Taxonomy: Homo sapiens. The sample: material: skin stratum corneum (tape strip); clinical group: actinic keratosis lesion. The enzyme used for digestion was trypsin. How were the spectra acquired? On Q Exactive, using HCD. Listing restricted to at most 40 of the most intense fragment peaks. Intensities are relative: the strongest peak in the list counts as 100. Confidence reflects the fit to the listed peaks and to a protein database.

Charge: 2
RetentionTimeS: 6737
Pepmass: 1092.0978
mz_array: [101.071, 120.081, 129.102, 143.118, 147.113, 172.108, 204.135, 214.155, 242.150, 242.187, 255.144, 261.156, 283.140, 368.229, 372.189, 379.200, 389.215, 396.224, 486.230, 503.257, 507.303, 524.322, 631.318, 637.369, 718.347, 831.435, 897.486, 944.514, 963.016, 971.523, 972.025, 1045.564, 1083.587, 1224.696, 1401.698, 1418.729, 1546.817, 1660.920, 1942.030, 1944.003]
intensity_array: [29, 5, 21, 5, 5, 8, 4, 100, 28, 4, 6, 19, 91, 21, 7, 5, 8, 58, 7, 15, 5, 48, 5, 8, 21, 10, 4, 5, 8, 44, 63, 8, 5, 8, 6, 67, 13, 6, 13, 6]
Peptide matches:
1. [Carbamidomethyl]-ALPGQLKPFETLLSQNQGGK, 75%
Neutral mass: 2182.181 Da
Fragment ions:
101.071 → a1
120.081 → imm. F
129.102 → y1-H2O
147.113 → y1
204.135 → y2
214.155 → a2
242.150 → b2
242.187 → int(LK)
261.156 → y3
283.140 → int(PGQ)
368.229 → a4
372.189 → y4-NH3
389.215 → y4
396.224 → b4
486.230 → y5-NH3
503.257 → y5
524.322 → int(PGQLK)
631.318 → y6
637.369 → b6
718.347 → y7
831.435 → y8
944.514 → y9
963.016 → y18-NH3 2+
971.523 → y18 2+
972.025 → y18 2+ isotope
1045.564 → y10
1083.587 → p-NH3 2+
1401.698 → y13-NH3
1418.729 → y13
1546.817 → y14
1942.030 → y18